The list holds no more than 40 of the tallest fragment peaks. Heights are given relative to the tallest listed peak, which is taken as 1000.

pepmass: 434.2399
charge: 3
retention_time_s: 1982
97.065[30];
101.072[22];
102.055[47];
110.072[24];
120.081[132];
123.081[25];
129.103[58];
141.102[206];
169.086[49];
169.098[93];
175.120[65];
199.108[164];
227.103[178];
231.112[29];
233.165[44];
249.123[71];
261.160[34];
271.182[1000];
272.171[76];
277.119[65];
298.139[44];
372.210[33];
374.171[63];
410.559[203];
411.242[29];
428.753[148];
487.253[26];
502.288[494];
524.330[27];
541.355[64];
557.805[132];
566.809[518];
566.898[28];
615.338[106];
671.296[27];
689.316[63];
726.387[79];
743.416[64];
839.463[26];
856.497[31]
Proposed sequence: APEFLSDIRPR
Estimated confidence: confident, 99%
Modified residues: none
Elemental formula: C58H93N17O17
Calculated monoisotopic mass: 1299.6935 Da
Matched intensity: 94%
Bond coverage: 8 of 10
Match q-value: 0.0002
From protein: inorganic diphosphatase (ANACAC_00651, B0MAS5)
Protein positions: 58-68
Organism: Anaerostipes caccae
Peak assignments: [(175.120, "y1 +R"), (272.171, "y2 +P"), (541.355, "y4 +IR"), (271.182, "y4++"), (743.416, "y6 +SD"), (372.210, "y6++"), (856.497, "y7 +L"), (428.753, "y7++"), (502.288, "y8++ +F"), (566.809, "y9++ +E"), (615.338, "y10++ +P"), (410.559, "y10+++"), (169.098, "b2 +AP"), (298.139, "b3 +E"), (411.242, "y3-NH3"), (524.330, "y4-NH3"), (726.387, "y6-NH3"), (839.463, "y7-NH3"), (557.805, "y9-H2O++"), (141.102, "a2"), (199.108, "internal-PE-CO"), (227.103, "internal-PE"), (233.165, "internal-FL-CO"), (249.123, "internal-EF-CO"), (261.160, "internal-FL"), (277.119, "internal-EF"), (374.171, "internal-PEF"), (487.253, "internal-PEFL"), (689.316, "internal-PEFLSD"), (102.055, "immonium E"), (120.081, "immonium F")]

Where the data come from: Species listed for the study: Anaerostipes caccae and Pseudoramibacter alactolyticus. Conditions of this sample: material: cells; time: mid-exponential phase. Digest: trypsin. Instrument: Q Exactive (fragmentation by HCD).